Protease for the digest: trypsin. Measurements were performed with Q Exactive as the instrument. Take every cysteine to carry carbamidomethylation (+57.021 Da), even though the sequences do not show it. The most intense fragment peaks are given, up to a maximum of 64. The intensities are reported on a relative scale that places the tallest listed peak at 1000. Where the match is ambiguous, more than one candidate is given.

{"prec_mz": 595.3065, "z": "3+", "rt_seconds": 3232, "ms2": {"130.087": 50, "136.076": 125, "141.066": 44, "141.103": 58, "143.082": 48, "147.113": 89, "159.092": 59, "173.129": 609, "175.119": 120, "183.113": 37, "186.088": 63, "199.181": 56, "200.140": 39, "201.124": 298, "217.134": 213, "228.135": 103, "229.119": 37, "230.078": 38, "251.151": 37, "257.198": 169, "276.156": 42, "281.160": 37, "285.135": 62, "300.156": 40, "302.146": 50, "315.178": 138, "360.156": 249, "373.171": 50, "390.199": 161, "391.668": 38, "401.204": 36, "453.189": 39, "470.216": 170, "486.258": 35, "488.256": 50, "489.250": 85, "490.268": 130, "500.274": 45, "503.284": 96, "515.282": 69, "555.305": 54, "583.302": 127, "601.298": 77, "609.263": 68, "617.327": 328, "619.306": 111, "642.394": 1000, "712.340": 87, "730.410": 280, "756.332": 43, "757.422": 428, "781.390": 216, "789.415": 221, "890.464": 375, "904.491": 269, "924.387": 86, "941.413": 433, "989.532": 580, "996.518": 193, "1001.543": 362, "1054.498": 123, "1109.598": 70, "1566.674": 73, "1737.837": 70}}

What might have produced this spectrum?
NAFHIEGGDILNINEK - 99%

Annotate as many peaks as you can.
130.087 y1-NH3, 147.113 y1, 186.088 b2, 230.078 GGD internal, 276.156 y2, 300.156 IEG internal, 373.171 y3-NH3, 390.199 y3, 453.189 b4-NH3, 470.216 b4, 486.258 y4-NH3, 503.284 y4, 555.305 a5, 583.302 b5, 617.327 y5, 712.340 b6, 730.410 y6, 924.387 b9-NH3, 941.413 b9, 1054.498 b10

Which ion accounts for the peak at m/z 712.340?
mz=712.340; ion=b6; description=the first 6 residues (NAFHIE), charge 1+

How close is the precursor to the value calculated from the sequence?
The error is +4.3 ppm, given a calculated m/z of 595.3040.